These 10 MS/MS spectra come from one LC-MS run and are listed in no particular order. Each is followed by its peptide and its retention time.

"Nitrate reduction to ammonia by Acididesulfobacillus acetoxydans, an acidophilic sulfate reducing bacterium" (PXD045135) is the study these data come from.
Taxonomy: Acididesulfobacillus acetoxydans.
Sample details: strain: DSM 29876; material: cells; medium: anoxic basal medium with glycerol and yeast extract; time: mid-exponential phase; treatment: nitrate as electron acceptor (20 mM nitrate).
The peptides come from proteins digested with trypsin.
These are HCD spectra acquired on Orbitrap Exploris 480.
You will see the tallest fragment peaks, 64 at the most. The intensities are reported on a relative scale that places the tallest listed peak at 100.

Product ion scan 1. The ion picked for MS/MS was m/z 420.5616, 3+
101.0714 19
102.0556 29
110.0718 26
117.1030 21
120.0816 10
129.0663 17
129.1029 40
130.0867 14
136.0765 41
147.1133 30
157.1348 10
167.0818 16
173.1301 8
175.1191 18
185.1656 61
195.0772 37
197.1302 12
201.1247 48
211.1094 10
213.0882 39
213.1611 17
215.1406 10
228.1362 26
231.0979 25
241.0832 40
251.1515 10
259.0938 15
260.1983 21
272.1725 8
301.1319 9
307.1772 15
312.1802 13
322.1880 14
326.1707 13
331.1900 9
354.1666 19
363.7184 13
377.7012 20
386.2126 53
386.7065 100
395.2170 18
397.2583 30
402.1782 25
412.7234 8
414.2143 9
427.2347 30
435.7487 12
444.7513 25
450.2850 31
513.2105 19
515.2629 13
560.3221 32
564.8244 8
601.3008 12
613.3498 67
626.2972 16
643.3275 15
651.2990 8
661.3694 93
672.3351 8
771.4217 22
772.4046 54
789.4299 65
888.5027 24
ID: EEIVQTYHLK
Estimated confidence: almost certain, 99%
Peak annotations:
- 101.0714: Q immonium
- 102.0556: a1
- 110.0718: H immonium
- 129.1029: y1-H2O
- 130.0867: y1-NH3
- 136.0765: Y immonium
- 147.1133: y1
- 185.1656: internal IV-CO
- 213.1611: internal IV
- 228.1362: internal VQ
- 231.0979: a2
- 241.0832: b2-H2O
- 251.1515: internal HL
- 259.0938: b2
- 260.1983: y2
- 301.1319: internal YH
- 331.1900: y5^2+
- 354.1666: b3-H2O
- 386.2126: y6-H2O^2+
- 386.7065: y6-NH3^2+
- 395.2170: y6^2+
- 397.2583: y3
- 402.1782: internal TYH
- 414.2143: internal YHL
- 435.7487: y7-H2O^2+
- 444.7513: y7^2+
- 515.2629: internal TYHL
- 560.3221: y4
- 661.3694: y5
- 771.4217: y6-H2O
- 772.4046: y6-NH3
- 789.4299: y6
- 888.5027: y7
Retention time: 16.0 min

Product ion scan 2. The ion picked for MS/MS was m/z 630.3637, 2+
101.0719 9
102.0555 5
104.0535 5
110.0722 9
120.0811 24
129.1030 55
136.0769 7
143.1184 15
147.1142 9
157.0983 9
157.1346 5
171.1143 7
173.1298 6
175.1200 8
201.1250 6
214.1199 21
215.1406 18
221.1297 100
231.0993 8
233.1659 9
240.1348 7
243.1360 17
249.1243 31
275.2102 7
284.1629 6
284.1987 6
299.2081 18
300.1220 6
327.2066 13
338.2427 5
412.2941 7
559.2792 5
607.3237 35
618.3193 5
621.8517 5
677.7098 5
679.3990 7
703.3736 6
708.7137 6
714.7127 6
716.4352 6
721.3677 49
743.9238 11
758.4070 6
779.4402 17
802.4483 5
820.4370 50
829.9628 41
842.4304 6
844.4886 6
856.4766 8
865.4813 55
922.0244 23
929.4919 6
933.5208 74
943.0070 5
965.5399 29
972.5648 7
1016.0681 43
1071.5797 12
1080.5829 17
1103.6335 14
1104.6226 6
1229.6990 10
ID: GVGILVNPAYTR
Estimated confidence: almost certain, 99%
Peak annotations:
- 129.1030: a2
- 136.0769: Y immonium
- 157.0983: b2
- 175.1200: y1
- 214.1199: b3
- 284.1987: internal GIL
- 299.2081: a4
- 327.2066: b4
- 607.3237: y5
- 621.8517: precursor-NH3^2+
- 721.3677: y6
- 820.4370: y7
- 933.5208: y8
- 1103.6335: y10
Retention time: 24.8 min

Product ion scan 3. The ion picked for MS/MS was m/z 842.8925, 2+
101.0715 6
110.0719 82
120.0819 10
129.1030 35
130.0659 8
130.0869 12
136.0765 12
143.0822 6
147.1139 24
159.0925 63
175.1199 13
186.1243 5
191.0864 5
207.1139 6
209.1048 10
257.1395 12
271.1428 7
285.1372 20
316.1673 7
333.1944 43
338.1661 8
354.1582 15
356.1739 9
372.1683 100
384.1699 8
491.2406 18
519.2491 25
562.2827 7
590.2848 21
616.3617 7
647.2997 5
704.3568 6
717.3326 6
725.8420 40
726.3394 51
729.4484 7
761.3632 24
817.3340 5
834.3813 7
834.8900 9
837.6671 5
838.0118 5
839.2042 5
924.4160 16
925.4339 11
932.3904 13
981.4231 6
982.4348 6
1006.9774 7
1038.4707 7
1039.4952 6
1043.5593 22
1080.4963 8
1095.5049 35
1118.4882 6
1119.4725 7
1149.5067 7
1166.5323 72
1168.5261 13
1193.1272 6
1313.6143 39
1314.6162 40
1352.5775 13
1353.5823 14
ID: YAHFAGNYGNAWWK
Estimated confidence: almost certain, 99%
Peak annotations:
- 110.0719: H immonium
- 120.0819: F immonium
- 129.1030: y1-H2O
- 130.0869: y1-NH3
- 136.0765: Y immonium
- 147.1139: y1
- 159.0925: W immonium
- 207.1139: a2
- 209.1048: internal AH
- 257.1395: internal HF-CO
- 285.1372: internal HF
- 316.1673: y2-NH3
- 333.1944: y2
- 354.1582: b3-H2O
- 356.1739: internal AHF
- 372.1683: b3
- 562.2827: a5
- 590.2848: b5
- 647.2997: b6
- 704.3568: y5
- 717.3326: y12-NH3^2+
- 725.8420: y12^2+
- 726.3394: y12^2+ isotope
- 761.3632: y6
- 834.3813: precursor-NH3^2+
- 834.8900: precursor-NH3^2+ isotope
- 924.4160: b8
- 981.4231: b9
- 982.4348: b9 isotope
- 1038.4707: y8
- 1095.5049: y9
- 1149.5067: y10-NH3
- 1166.5323: y10
- 1313.6143: y11
- 1314.6162: y11 isotope
- 1352.5775: b12
- 1353.5823: b12 isotope
Retention time: 27.3 min

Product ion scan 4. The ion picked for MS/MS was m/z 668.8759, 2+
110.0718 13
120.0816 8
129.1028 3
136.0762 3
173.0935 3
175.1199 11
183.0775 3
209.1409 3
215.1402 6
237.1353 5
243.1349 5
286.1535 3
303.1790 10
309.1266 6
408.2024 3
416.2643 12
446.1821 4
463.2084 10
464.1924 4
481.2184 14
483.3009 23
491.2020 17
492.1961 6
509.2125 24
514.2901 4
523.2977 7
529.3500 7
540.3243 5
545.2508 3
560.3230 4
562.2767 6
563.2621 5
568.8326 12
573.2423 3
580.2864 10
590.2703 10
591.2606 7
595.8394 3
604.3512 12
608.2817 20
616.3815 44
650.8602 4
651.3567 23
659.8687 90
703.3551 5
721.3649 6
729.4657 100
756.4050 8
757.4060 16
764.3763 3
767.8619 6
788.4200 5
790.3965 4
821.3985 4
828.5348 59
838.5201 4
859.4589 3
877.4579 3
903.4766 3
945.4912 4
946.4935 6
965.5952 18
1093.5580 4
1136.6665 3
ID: EAGNHVISILGAR
Estimated confidence: almost certain, 99%
Peak annotations:
- 110.0718: H immonium
- 173.0935: a2
- 175.1199: y1
- 183.0775: b2-H2O
- 209.1409: internal HV-CO
- 237.1353: internal HV
- 286.1535: y3-NH3
- 303.1790: y3
- 408.2024: internal GNHV
- 416.2643: y4
- 481.2184: a5
- 483.3009: y9^2+
- 491.2020: b5-H2O
- 509.2125: b5
- 529.3500: y5
- 540.3243: y10^2+
- 560.3230: y11-NH3^2+
- 568.8326: y11^2+
- 580.2864: a6
- 590.2703: b6-H2O
- 591.2606: b6-NH3
- 595.8394: y12-NH3^2+
- 604.3512: y12^2+
- 608.2817: b6
- 616.3815: y6
- 659.8687: precursor-H2O^2+
- 703.3551: b7-H2O
- 721.3649: b7
- 729.4657: y7
- 828.5348: y8
- 903.4766: b9-H2O
- 965.5952: y9
- 1136.6665: y11
Retention time: 20.5 min

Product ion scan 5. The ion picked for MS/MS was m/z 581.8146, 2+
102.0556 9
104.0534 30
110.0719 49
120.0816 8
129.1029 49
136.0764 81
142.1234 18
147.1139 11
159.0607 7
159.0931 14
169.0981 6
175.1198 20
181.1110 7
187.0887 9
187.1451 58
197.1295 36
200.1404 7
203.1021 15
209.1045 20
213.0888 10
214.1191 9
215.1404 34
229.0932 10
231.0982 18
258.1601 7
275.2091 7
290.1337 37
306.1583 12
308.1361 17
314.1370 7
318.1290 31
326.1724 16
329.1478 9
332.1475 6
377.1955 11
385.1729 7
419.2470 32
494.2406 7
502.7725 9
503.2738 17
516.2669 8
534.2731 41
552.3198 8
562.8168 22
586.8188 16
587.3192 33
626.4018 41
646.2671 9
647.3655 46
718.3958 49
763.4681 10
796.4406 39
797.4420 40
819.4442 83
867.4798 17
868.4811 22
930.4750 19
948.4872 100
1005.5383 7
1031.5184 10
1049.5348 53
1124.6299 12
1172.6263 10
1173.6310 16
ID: ITETAIDMLR
Estimated confidence: almost certain, 99%
Peak annotations:
- 102.0556: E immonium
- 104.0534: M immonium
- 175.1198: y1
- 187.1451: a2
- 197.1295: b2-H2O
- 203.1021: internal TE-CO
- 213.0888: internal TE-H2O
- 215.1404: b2
- 231.0982: internal TE
- 314.1370: internal TET-H2O
- 326.1724: b3-H2O
- 332.1475: internal TET
- 419.2470: y3
- 516.2669: b5
- 534.2731: y4
- 718.3958: y6
- 819.4442: y7
- 930.4750: y8-H2O
- 948.4872: y8
- 1031.5184: y9-H2O
- 1049.5348: y9
Probable co-eluting peptide: MWVNDYNNLPAHAPFGGYKK [z=4] - y1 147.1139, y2 275.2091, b2 318.1290, y5 552.3198, b5 646.2671, y7 796.4406, y8 867.4798, y11 1172.6263
Retention time: 26.2 min

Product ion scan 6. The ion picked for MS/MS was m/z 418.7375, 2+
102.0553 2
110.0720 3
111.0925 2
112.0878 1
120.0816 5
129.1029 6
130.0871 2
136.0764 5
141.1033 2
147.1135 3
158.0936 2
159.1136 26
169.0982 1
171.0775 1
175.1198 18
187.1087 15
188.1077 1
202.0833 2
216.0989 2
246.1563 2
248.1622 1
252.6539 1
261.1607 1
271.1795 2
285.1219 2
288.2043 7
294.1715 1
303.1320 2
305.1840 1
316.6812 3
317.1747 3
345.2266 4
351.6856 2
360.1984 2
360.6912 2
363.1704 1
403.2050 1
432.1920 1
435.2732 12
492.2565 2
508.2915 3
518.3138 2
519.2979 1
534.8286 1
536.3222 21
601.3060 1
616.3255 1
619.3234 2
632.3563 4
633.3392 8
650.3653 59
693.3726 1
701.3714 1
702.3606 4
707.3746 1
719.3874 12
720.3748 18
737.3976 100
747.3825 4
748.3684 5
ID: VSNTFLR
Estimated confidence: almost certain, 99%
Peak annotations:
- 112.0878: R-NH3 immonium
- 120.0816: F immonium
- 158.0936: y1-NH3
- 159.1136: a2
- 169.0982: b2-H2O
- 175.1198: y1
- 187.1087: b2
- 202.0833: internal SN
- 216.0989: internal NT
- 261.1607: internal FL
- 271.1795: y2-NH3
- 285.1219: internal SNT-H2O
- 288.2043: y2
- 303.1320: internal SNT
- 316.6812: y5-H2O^2+
- 317.1747: y5-NH3^2+
- 360.1984: y6-H2O^2+
- 360.6912: y6-NH3^2+
- 363.1704: internal NTF
- 435.2732: y3
- 518.3138: y4-H2O
- 519.2979: y4-NH3
- 536.3222: y4
- 632.3563: y5-H2O
- 633.3392: y5-NH3
- 650.3653: y5
- 719.3874: y6-H2O
- 720.3748: y6-NH3
- 737.3976: y6
Probable co-eluting peptide: FREVSEYVAR [z=3] - y2 246.1563, y3 345.2266, y4 508.2915, b5 619.3234, b6 748.3684
Retention time: 14.7 min

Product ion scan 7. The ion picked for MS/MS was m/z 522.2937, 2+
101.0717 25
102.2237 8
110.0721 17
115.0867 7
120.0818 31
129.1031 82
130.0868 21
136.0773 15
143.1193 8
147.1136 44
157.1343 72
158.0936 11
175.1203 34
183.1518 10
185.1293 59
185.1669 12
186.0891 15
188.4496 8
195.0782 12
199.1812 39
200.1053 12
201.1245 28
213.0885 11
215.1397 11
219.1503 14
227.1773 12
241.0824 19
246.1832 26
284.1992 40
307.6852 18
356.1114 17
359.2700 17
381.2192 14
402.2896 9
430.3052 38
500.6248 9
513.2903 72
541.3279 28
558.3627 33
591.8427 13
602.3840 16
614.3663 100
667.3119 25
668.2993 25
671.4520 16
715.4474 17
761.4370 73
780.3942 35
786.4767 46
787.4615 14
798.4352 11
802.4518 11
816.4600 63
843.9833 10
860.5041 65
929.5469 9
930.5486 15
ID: QEDLQALVK
Estimated confidence: almost certain, 99%
Peak annotations:
- 101.0717: a1
- 129.1031: y1-H2O
- 130.0868: y1-NH3
- 147.1136: y1
- 241.0824: b2-NH3
- 246.1832: y2
- 284.1992: internal ALV
- 356.1114: b3-NH3
- 359.2700: y3
- 430.3052: y4
- 513.2903: precursor-H2O^2+
- 558.3627: y5
- 667.3119: b6-H2O
- 668.2993: b6-NH3
- 671.4520: y6
- 780.3942: b7-H2O
- 786.4767: y7
Retention time: 20.5 min

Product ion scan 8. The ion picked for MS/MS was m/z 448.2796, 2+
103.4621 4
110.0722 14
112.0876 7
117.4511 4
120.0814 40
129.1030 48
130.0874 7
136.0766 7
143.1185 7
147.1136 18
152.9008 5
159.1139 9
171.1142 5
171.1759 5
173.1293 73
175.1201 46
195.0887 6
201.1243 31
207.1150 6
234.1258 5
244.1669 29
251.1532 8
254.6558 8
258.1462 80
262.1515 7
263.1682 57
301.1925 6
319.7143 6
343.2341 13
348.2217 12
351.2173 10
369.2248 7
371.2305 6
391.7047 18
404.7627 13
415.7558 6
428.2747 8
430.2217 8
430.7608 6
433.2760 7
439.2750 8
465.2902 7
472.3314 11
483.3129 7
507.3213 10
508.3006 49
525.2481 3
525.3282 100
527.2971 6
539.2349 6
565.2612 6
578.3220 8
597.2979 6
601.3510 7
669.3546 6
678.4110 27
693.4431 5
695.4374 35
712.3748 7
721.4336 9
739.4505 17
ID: SLGLPPRR
Estimated confidence: almost certain, 99%
Peak annotations:
- 112.0876: R-NH3 immonium
- 143.1185: internal LG-CO
- 171.1142: internal LG
- 173.1293: a2
- 175.1201: y1
- 201.1243: b2
- 254.6558: y4-NH3^2+
- 258.1462: b3
- 263.1682: y4^2+
- 343.2341: a4
- 348.2217: y6^2+
- 351.2173: internal PPR
- 371.2305: b4
- 404.7627: y7^2+
- 428.2747: y3
- 439.2750: precursor-H2O^2+
- 507.3213: y4-H2O
- 508.3006: y4-NH3
- 525.3282: y4
- 678.4110: y6-NH3
- 693.4431: a7
- 695.4374: y6
- 721.4336: b7
Retention time: 9.5 min

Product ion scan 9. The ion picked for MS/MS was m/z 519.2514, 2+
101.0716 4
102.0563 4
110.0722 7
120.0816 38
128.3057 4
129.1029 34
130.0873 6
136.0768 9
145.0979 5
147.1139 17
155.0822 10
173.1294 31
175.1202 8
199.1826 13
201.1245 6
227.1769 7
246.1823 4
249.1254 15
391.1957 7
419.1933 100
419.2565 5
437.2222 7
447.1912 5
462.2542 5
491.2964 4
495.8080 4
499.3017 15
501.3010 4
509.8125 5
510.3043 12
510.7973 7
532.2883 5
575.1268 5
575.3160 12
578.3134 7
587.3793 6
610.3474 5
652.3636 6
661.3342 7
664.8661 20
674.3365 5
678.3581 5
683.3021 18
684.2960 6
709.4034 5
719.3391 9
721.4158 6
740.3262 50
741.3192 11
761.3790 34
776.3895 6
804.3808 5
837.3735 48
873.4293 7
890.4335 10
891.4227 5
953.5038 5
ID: SIPGYESER
Estimated confidence: almost certain, 99%
Peak annotations:
- 102.0563: E immonium
- 136.0768: Y immonium
- 173.1294: a2
- 175.1202: y1
- 201.1245: b2
- 391.1957: y3
- 419.1933: y7^2+
- 447.1912: internal PGYE
- 683.3021: y5
- 740.3262: y6
- 837.3735: y7
Retention time: 11.7 min

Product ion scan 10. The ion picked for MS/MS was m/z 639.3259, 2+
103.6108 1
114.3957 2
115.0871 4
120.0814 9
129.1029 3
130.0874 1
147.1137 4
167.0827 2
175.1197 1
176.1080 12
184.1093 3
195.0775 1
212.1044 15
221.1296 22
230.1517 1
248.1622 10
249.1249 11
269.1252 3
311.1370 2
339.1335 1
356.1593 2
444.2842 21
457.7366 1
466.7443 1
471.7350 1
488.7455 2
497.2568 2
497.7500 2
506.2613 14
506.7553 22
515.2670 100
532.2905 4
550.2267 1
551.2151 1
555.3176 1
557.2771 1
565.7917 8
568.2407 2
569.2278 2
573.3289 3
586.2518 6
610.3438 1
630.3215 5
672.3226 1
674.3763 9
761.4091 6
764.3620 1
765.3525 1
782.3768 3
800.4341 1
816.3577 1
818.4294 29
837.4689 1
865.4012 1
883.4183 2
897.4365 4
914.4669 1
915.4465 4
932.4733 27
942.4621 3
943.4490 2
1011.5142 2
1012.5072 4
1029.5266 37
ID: FTPNGSTEPVTK
Estimated confidence: almost certain, 99%
Peak annotations:
- 120.0814: F immonium
- 129.1029: y1-H2O
- 130.0874: y1-NH3
- 147.1137: y1
- 184.1093: internal PN-CO
- 212.1044: internal PN
- 221.1296: a2
- 230.1517: y2-H2O
- 248.1622: y2
- 249.1249: b2
- 269.1252: internal PNG
- 356.1593: internal PNGS
- 444.2842: y4
- 457.7366: y9-H2O^2+
- 466.7443: y9^2+
- 506.2613: y10-H2O^2+
- 506.7553: y10-NH3^2+
- 515.2670: y10^2+
- 555.3176: y5-H2O
- 557.2771: y11-NH3^2+
- 565.7917: y11^2+
- 573.3289: y5
- 586.2518: internal PNGSTE
- 630.3215: precursor-H2O^2+
- 674.3763: y6
- 761.4091: y7
- 816.3577: b8-H2O
- 818.4294: y8
- 914.4669: y9-H2O
- 915.4465: y9-NH3
- 932.4733: y9
- 1011.5142: y10-H2O
- 1012.5072: y10-NH3
- 1029.5266: y10
Retention time: 9.8 min